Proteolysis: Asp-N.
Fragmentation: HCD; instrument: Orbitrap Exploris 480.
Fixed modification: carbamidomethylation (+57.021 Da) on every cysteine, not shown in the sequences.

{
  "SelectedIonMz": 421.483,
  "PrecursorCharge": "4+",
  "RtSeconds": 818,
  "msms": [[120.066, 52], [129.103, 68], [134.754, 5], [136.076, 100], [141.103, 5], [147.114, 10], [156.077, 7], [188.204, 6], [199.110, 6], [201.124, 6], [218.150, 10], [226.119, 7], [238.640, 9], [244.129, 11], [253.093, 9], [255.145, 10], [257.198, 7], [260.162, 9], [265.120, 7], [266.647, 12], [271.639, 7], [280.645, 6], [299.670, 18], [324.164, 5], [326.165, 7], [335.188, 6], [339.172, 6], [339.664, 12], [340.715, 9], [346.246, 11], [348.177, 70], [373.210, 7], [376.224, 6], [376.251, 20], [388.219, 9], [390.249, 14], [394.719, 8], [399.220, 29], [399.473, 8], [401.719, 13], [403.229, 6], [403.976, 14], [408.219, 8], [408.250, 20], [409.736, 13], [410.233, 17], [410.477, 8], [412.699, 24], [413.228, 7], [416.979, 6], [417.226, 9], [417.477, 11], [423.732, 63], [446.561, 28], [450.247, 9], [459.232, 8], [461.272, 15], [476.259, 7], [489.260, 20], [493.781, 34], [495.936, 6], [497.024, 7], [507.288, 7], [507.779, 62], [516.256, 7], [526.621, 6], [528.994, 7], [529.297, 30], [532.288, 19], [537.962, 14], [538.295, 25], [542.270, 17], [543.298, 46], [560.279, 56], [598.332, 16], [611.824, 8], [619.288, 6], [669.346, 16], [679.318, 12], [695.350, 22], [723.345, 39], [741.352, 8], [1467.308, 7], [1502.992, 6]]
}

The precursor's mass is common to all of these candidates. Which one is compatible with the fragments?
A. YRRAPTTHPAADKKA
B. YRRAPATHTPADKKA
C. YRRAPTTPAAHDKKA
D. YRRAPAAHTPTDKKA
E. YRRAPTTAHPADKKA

Choose C, YRRAPTTPAAHDKKA. b and y ions matched: 12 for A, 10 for B, 17 for C, 10 for D and 12 for E.

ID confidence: almost certain, 99%
Matched peaks:
imm(Y): 136.08
y2-NH3: 201.12
y2: 218.15
b3++: 238.64
y5++: 299.67
y6++: 335.19
y3: 346.25
b6++: 373.21
b11+++: 408.22
y8-H2O++: 410.23
precursor-H2O++++: 416.98
precursor-NH3++++: 417.23
precursor-NH3++++ iso1: 417.48
b7++: 423.73
b12+++: 446.56
y4: 461.27
b13+++: 489.26
y14+++: 507.29
b9++: 507.78
b4-H2O: 529.30
b10++: 543.30
y5: 598.33
b11++: 611.82
b12++: 669.35